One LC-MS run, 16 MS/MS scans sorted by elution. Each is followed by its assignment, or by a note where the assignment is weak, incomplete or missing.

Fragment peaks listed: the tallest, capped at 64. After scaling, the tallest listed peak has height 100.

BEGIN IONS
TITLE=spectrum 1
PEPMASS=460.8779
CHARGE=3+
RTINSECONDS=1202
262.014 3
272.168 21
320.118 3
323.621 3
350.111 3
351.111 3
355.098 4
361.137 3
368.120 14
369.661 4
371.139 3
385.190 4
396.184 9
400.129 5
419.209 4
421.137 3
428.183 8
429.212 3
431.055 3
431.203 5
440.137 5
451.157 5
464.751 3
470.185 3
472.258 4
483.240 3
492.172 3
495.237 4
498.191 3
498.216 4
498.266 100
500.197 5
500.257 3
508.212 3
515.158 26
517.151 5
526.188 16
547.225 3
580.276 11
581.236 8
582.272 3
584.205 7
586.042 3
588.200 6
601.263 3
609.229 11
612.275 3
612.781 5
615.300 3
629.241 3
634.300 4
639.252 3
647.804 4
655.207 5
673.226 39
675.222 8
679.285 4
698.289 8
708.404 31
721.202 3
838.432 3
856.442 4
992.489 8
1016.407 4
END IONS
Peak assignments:
y2 272.168
y4 498.266
y6 708.404
y8 992.489
b5 526.188
b6 673.226
b6-CH4SO 609.229
b6-H2O 655.207
a5 498.191
int. DDH 368.120
int. DHM[Oxidation] 400.129
int. HM[Oxidation]PL 495.237
int. DDHM[Oxidation] 515.158
Top candidate: SADDHM[Oxidation]PLPEPR (0.90)

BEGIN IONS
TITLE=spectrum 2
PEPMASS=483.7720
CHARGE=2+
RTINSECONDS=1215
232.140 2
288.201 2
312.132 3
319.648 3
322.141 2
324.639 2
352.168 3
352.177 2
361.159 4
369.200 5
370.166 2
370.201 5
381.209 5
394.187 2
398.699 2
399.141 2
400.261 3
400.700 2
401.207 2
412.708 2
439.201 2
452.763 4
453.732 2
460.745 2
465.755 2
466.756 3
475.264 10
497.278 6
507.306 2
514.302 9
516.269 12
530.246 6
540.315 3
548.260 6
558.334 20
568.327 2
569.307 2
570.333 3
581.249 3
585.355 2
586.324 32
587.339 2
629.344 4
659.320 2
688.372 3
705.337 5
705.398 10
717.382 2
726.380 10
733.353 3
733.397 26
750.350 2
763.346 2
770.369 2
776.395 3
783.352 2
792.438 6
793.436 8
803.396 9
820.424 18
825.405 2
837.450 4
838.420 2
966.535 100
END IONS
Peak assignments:
y3 381.209
b6 586.324
b7 733.397
b8 820.424
y8-H2O 792.438
b5-H2O 497.278
b6-H2O 568.327
b6-NH3 569.307
b8-NH3 803.396
a6 558.334
precursor-NH3^2 475.264
precursor 966.535
Top candidate: RTGLSAFSK (0.90)

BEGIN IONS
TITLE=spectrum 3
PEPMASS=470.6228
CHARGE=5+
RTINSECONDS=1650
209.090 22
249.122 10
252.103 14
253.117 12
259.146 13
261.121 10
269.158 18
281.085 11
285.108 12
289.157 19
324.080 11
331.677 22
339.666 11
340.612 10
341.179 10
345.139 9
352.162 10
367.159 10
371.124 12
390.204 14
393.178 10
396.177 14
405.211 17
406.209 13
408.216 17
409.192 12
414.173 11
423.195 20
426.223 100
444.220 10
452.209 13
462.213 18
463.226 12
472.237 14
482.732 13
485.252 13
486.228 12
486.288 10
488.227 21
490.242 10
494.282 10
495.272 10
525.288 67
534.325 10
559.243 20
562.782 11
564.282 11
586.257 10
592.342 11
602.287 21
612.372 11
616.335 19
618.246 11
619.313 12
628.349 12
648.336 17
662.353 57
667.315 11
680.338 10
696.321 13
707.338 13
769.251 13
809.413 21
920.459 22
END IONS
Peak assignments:
y3 289.157
y4 426.223
y5 525.288
y6 662.353
y6^2 331.677
y7 809.413
y10^2 562.782
b3 405.211
y4-NH3 409.192
y8-H2O 920.459
a2 249.122
int. EFH 414.173
Top candidate: FEKPASYTGEDSVEFHVHGGR (0.90)

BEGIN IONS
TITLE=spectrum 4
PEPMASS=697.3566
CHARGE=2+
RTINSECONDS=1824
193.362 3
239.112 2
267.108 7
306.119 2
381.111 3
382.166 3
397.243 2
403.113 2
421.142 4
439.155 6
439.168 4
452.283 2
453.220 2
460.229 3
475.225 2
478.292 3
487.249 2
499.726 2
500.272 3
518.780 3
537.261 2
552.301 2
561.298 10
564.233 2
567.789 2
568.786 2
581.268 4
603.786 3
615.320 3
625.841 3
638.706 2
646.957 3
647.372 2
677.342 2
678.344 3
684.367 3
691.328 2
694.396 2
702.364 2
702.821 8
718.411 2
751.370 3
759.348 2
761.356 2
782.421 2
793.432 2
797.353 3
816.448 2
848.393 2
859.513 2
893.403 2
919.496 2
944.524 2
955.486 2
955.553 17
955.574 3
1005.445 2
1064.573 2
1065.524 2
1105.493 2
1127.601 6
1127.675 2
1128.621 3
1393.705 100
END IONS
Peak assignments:
y5 561.298
y9 955.553
y11 1127.601
b2 267.108
b4 439.155
y4-NH3 487.249
b3-H2O 306.119
b4-H2O 421.142
a2 239.112
precursor 1393.705
Top candidate: HEGDPALLGDTIR (0.90)

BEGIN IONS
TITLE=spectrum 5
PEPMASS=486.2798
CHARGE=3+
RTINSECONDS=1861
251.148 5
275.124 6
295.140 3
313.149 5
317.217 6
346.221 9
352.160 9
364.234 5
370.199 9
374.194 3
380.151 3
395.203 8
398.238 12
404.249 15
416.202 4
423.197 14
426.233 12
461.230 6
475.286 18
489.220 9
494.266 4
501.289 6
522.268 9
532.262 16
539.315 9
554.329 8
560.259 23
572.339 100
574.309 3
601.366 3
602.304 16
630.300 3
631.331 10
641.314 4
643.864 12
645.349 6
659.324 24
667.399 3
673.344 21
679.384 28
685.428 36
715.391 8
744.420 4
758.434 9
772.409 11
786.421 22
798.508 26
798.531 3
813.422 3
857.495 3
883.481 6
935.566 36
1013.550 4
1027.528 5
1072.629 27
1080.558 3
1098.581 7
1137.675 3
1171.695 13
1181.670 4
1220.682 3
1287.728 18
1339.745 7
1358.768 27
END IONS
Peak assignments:
y3 317.217
y4 404.249
y5 475.286
y6 572.339
y7 685.428
y8 798.508
y9 935.566
y10 1072.629
y11 1171.695
y12^2 643.864
y13^2 679.384
b5 522.268
b6 659.324
b7 772.409
y6-H2O 554.329
y13-H2O 1339.745
b6-H2O 641.314
a6 631.331
int. HL 251.148
int. HH 275.124
int. PASG 313.149
int. DVH 352.160
int. HLL 364.234
int. VHH 374.194
int. ADVH 423.197
int. PASGL 426.233
int. DVHH 489.220
int. HHLL 501.289
Top candidate: VADVHHLLPASGLK (0.99)

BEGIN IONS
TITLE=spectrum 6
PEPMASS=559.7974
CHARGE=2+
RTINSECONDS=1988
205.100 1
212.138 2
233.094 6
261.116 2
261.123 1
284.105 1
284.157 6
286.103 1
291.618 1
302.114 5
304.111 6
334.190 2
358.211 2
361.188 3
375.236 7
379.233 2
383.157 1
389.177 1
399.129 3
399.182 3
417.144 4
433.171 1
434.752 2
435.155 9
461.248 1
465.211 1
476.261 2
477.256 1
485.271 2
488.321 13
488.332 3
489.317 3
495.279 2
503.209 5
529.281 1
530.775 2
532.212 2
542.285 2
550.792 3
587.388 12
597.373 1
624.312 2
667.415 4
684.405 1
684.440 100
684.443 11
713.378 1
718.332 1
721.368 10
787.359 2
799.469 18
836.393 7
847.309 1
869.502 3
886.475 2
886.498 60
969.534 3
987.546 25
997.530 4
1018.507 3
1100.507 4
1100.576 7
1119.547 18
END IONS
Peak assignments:
y3 375.236
y4 488.321
y5 587.388
y6 684.440
y7 799.469
y8 886.498
y9 987.546
b2 233.094
b4 435.155
b5 532.212
y3-NH3 358.211
y6-NH3 667.415
y8-H2O^2 434.752
y9-H2O 969.534
y9-H2O^2 485.271
b3-H2O 302.114
b4-H2O 417.144
a2 205.100
precursor-H2O^2 550.792
Top candidate: MTSDPVLSIR (0.99)

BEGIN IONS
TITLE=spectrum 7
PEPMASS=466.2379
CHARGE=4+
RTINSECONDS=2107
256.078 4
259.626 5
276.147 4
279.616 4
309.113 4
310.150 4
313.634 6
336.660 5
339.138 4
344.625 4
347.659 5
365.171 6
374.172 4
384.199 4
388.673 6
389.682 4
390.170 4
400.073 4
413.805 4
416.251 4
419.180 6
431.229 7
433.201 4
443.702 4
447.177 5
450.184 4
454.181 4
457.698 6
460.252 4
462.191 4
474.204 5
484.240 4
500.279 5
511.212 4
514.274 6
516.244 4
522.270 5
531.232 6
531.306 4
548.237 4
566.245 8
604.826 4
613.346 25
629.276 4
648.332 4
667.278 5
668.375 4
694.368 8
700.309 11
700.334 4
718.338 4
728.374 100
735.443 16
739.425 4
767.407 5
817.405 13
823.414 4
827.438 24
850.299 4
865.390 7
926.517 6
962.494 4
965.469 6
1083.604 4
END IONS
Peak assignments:
y4 613.346
y5 728.374
y6 827.438
y7 926.517
b8 865.390
b8^2 433.201
int. GDHH 447.177
Top candidate: AFGDHHVTAVVDYFKR (0.90)

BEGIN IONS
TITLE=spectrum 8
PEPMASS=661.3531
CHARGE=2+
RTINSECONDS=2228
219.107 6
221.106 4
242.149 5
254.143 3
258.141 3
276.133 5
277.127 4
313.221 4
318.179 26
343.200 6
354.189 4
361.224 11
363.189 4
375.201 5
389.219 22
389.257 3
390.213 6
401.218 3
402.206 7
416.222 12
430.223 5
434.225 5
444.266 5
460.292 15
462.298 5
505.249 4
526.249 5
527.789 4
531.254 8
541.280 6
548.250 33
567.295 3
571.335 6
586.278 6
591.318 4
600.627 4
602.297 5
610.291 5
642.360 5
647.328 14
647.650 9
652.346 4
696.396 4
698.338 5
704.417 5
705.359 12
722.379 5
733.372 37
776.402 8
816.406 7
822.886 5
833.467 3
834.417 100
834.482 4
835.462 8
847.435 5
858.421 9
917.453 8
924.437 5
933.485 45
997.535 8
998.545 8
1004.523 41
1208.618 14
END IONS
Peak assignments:
y3 363.189
y4 434.225
y7 733.372
y8 834.417
y9 933.485
y10 1004.523
y12 1208.618
b3 318.179
b4 389.219
y2-H2O 258.141
y8-H2O 816.406
y11-H2O^2 567.295
b7-H2O 642.360
a4 361.224
precursor-H2O^2 652.346
int. GFA 276.133
int. GFAV 375.201
Top candidate: LGFAVTAIDASEK (0.99)

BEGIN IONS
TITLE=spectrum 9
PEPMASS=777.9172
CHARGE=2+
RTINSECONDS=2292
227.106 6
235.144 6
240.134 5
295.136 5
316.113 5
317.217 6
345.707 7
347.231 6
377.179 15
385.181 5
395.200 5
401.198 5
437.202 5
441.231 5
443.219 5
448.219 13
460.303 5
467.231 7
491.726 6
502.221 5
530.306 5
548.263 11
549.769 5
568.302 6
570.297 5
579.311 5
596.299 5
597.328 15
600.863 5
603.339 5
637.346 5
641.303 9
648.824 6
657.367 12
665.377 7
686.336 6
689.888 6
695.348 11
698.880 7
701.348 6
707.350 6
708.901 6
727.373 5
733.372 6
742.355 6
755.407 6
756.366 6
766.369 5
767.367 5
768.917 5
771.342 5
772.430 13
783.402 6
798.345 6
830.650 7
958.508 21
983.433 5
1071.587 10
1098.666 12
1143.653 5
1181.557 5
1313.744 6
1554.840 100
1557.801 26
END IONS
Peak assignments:
y3 317.217
y8 772.430
y9 958.508
y10 1071.587
b6 597.328
b7 783.402
y8-NH3 755.407
b6-H2O 579.311
precursor-H2O^2 768.917
Top candidate: EPVSAIWANAQAVAK (0.90)

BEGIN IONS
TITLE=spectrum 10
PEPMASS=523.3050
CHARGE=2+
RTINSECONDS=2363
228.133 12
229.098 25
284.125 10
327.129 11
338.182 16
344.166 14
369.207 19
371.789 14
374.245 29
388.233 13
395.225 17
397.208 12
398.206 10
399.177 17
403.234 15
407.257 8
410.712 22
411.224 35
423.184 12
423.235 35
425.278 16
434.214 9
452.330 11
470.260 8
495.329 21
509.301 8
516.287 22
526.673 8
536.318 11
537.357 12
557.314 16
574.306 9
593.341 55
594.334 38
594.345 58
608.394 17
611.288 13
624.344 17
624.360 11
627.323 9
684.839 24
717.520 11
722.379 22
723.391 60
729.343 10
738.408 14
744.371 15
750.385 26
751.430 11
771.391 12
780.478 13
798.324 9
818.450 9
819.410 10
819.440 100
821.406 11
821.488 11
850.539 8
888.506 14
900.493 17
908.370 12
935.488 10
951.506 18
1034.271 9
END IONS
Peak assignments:
y3 423.235
y4 536.318
y5 593.341
y6 722.379
y7 819.440
Top candidate: LLPEGLFTR (0.99)

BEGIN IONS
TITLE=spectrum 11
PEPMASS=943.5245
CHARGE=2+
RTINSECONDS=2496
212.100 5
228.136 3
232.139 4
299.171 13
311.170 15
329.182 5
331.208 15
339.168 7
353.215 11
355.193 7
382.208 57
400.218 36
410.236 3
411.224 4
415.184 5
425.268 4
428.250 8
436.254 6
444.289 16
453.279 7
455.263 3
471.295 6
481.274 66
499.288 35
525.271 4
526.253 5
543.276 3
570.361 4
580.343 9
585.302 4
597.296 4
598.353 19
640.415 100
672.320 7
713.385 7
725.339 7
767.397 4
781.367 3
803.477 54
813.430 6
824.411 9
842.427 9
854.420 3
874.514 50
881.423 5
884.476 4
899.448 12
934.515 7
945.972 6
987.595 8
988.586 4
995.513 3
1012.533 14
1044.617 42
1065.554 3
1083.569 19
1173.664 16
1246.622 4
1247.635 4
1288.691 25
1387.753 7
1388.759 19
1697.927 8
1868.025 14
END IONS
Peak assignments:
y2 232.139
y3 331.208
y4 444.289
y6 640.415
y7 803.477
y8 874.514
y9 987.595
y10 1044.617
y11 1173.664
y12 1288.691
y13 1387.753
b3 299.171
b4 400.218
b5 499.288
b6 598.353
b7 713.385
b8 842.427
b9 899.448
b10 1012.533
b11 1083.569
b12 1246.622
y16-H2O 1697.927
b4-H2O 382.208
b5-H2O 481.274
b6-H2O 580.343
b8-H2O 824.411
b9-H2O 881.423
b10-NH3 995.513
b11-H2O 1065.554
a5 471.295
a6 570.361
precursor-H2O^2 934.515
int. VQ 228.136
int. VQT-H2O 311.170
int. VQT 329.182
int. DEGL 415.184
int. VQTV 428.250
b12 13C 1247.635
Top candidate: AVQTVVDEGLAYPVLVGR (0.99)

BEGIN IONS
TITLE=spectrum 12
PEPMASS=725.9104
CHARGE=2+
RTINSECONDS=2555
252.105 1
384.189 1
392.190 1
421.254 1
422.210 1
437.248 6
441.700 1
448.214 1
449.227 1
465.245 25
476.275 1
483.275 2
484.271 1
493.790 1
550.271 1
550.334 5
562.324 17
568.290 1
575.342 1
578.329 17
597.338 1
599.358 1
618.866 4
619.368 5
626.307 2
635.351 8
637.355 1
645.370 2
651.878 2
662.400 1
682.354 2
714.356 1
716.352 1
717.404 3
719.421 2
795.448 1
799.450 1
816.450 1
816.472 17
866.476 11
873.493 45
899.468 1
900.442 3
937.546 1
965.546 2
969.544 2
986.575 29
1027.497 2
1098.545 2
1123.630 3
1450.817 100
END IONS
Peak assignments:
y6 662.400
y7 719.421
y8 816.472
y9 873.493
y9^2 437.248
y10 986.575
y10^2 493.790
y11 1123.630
y11^2 562.324
y12^2 618.866
b4 465.245
b5 578.329
b6 635.351
y6-NH3 645.370
y8-NH3 799.450
y10-NH3 969.544
a5 550.334
precursor-NH3^2 717.404
precursor 1450.817
int. LHIG 421.254
y12^2 13C 619.368
Top candidate: DVLHIGPGGFGLLR (0.99)

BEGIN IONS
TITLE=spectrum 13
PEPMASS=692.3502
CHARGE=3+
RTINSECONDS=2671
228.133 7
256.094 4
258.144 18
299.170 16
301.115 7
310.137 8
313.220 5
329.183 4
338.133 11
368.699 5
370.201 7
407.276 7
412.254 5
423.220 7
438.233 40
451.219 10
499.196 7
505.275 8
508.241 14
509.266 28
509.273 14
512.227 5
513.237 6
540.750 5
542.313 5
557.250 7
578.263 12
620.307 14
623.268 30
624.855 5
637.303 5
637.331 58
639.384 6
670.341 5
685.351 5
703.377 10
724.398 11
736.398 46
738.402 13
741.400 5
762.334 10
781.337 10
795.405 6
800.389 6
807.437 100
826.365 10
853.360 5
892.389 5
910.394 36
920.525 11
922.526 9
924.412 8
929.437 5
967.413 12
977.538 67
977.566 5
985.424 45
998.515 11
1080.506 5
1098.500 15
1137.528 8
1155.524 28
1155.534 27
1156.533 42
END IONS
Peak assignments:
y3 438.233
y4 509.273
y5 637.331
y6 736.398
y6^2 368.699
y7 807.437
y8 920.525
y9 977.538
y12^2 624.855
b9 985.424
b10 1098.500
b11 1155.534
y2-NH3 258.144
y5-NH3 620.307
y15-NH3^2 795.405
b3-H2O 338.133
b4-H2O 451.219
b5-H2O 508.241
b6-H2O 623.268
b8-H2O 910.394
b9-H2O 967.413
b10-H2O 1080.506
b11-H2O 1137.528
int. VQ 228.133
int. AVQ 299.170
int. TGLG 329.183
int. LAVQ 412.254
Top candidate: EPELGDWTGLGLAVQAYQK (0.99)

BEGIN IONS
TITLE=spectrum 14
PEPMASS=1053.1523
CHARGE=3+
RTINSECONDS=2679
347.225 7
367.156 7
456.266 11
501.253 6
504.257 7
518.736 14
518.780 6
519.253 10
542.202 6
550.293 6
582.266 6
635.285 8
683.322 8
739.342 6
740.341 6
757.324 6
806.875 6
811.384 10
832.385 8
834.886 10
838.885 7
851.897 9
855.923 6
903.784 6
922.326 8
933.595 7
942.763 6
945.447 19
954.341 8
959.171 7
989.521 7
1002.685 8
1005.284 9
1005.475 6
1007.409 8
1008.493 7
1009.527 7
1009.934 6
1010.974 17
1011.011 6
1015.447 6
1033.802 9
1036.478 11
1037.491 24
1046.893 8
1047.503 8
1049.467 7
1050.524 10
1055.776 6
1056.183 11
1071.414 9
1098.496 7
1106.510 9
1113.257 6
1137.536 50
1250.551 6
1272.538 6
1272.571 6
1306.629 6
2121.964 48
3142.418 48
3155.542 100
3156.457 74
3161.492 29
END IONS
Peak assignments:
y4 582.266
y5 683.322
y6 811.384
y8 1036.478
y9 1137.536
b17^2 945.447
b18^2 1010.974
b19 2121.964
y10-H2O 1250.551
y12-H2O^2 739.342
y17-H2O^2 1049.467
y18-NH3^2 1106.510
Top candidate: VGFAC[Carbamidomethyl]SAHVLDNLYDLNMTPQQTEFMR (0.60); none of these (0.40)

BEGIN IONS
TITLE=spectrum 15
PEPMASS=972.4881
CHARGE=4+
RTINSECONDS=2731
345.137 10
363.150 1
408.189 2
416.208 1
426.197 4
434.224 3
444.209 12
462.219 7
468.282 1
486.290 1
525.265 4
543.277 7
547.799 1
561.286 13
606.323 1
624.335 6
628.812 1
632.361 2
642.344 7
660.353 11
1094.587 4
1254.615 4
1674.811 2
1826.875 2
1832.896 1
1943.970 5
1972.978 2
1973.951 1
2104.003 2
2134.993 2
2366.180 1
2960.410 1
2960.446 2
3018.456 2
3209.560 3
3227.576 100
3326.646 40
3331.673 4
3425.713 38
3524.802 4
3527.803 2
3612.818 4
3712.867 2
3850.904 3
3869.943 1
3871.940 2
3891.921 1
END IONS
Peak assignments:
y4 434.224
y10 1094.587
y10^2 547.799
y11 1254.615
y16 1826.875
y27 2960.410
y30 3227.576
y31 3326.646
y32 3425.713
y33 3524.802
y35 3712.867
b4 363.150
b5 462.219
b6 561.286
b7 660.353
y30-H2O 3209.560
b4-H2O 345.137
b5-H2O 444.209
b6-H2O 543.277
b7-H2O 642.344
a7 632.361
precursor^2 1943.970
Top candidate: SSTSVVVPIGSNEQHGPTGLLGTDWLC[Carbamidomethyl]PEIIAHEASK (0.90)

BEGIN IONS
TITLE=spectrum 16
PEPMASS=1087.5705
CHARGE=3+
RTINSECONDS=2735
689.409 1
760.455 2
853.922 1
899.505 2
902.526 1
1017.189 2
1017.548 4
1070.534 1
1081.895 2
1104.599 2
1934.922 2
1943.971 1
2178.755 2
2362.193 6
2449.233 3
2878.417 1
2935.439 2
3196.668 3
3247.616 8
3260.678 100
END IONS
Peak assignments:
y23 2362.193
y24 2449.233
y28 2878.417
y29 2935.439
b9 899.505
precursor-NH3^3 1081.895
precursor 3260.678
Top candidate: LVIGGPFQSPAPFM[Oxidation]GPVIDAHAAAQVLAAQDR (0.60); none of these (0.40)

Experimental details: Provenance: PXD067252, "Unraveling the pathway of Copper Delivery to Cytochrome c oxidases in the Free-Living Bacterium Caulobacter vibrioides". This one is from Caulobacter vibrioides NA1000. Sample details: strain: NA1000; material: whole cells. Proteins were subjected to digestion with trypsin. Mass spectrometer used: timsTOF Pro.